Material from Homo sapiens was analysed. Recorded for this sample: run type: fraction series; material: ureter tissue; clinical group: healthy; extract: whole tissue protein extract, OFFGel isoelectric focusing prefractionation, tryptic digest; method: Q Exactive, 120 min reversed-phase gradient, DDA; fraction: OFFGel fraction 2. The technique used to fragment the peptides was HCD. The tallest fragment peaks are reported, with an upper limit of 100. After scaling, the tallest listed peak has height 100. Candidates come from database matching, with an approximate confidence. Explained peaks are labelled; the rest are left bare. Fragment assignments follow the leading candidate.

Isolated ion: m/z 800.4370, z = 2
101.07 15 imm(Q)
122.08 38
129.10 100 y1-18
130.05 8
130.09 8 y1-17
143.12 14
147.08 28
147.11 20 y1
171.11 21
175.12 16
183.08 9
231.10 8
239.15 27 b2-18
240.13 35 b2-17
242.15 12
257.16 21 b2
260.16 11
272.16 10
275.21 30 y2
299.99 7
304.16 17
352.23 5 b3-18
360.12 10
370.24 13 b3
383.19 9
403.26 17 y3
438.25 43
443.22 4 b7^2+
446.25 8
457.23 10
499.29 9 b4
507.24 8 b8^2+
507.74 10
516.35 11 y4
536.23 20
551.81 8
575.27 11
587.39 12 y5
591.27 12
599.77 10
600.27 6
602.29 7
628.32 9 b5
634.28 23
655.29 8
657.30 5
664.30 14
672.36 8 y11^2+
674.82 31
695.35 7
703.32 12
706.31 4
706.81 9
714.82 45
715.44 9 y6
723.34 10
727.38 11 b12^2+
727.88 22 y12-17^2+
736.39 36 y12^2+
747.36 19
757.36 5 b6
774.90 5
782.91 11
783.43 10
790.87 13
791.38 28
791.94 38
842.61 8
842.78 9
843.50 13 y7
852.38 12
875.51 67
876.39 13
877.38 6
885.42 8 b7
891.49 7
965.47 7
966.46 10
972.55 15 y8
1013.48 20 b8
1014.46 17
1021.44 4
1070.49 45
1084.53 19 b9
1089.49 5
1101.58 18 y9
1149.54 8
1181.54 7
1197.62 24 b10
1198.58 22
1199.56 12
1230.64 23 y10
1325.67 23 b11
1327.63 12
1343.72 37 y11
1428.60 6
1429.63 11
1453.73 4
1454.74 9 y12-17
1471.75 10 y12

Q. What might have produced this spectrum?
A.
* KQLEEEQQALQKK | secure

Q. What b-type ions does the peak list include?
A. b2, b3, b4, b5, b6, b7, b8, b9, b10, b11 and b12.

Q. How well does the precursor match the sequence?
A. Expected m/z 800.4387; deviation -2.1 ppm.

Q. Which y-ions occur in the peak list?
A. y1, y2, y3, y4, y5, y6, y7, y8, y9, y10, y11 and y12.